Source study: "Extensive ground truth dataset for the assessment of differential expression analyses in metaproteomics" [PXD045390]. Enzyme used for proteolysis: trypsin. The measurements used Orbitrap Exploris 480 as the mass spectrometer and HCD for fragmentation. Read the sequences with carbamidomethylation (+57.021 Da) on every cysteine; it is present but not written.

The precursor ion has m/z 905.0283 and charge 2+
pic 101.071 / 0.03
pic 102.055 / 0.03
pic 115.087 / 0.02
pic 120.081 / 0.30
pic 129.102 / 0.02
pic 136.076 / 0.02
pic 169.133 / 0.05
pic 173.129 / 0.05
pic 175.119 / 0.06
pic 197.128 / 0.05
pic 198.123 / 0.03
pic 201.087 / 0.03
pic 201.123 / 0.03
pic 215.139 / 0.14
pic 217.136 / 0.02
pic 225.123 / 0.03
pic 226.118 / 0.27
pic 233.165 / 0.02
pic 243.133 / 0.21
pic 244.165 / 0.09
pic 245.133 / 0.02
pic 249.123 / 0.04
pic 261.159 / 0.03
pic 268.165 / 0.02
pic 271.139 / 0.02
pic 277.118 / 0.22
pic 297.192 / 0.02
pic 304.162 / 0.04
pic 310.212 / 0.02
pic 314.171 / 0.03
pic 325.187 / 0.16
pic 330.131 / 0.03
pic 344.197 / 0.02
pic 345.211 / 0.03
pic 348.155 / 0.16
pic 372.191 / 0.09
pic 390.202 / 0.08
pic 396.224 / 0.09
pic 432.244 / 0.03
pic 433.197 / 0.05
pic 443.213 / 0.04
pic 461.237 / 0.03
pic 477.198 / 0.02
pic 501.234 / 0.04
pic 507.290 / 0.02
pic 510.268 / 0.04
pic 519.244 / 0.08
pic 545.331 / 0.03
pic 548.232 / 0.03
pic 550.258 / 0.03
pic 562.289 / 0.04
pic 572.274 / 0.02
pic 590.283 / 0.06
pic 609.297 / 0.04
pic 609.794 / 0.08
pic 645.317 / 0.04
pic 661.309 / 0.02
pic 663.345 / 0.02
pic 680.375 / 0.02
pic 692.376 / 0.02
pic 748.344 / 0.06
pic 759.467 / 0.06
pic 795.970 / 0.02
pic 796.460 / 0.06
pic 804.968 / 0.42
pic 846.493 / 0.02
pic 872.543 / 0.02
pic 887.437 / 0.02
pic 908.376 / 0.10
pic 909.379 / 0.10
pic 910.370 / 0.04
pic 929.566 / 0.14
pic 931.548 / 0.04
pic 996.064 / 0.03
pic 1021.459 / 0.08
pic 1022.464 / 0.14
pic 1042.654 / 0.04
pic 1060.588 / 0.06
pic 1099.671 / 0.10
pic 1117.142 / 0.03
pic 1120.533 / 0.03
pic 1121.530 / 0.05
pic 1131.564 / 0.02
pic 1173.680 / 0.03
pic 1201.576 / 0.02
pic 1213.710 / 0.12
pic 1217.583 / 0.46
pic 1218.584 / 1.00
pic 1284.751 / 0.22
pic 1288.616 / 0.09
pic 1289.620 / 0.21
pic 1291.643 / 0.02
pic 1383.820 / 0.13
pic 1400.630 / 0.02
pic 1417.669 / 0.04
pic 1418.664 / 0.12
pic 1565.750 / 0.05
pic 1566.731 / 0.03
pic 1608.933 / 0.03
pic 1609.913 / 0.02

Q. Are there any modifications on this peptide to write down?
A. The answer is no.

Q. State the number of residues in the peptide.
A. It contains 18 residues.

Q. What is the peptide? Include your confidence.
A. SIPQVANGLGITILSTPK, 99%

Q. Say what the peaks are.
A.
| m/z | ion |
|---|---|
| 101.071 | immonium Q |
| 129.102 | y(1)-H2O |
| 173.129 | a(2) |
| 201.123 | b(2) |
| 244.165 | y(2) |
| 325.187 | int. PQV |
| 345.211 | y(3) |
| 396.224 | int. PQVA |
| 432.244 | y(4) |
| 507.290 | b(5)-H2O |
| 510.268 | int. PQVAN |
| 545.331 | y(5) |
| 692.376 | b(7)-H2O |
| 759.467 | y(7) |
| 795.970 | y(16)-H2O^2 |
| 796.460 | y(16)-NH3^2 |
| 804.968 | y(16)^2 |
| 872.543 | y(8) |
| 929.566 | y(9) |
| 1042.654 | y(10) |
| 1099.671 | y(11) |
| 1213.710 | y(12) |
| 1284.751 | y(13) |
| 1383.820 | y(14) |
| 1608.933 | y(16) |
Likely interfering peptide: ELFEAPVLCSLDEER (2+, m/z 903.93): y(1) 175.119, b(2) 243.133, y(2) 304.162, b(3) 390.202, b(4) 519.244, y(4) 548.232, b(5) 590.283, y(6) 748.344, y(7) 908.376, y(8) 1021.459, y(9) 1120.533, y(10) 1217.583, y(11) 1288.616, y(12) 1417.669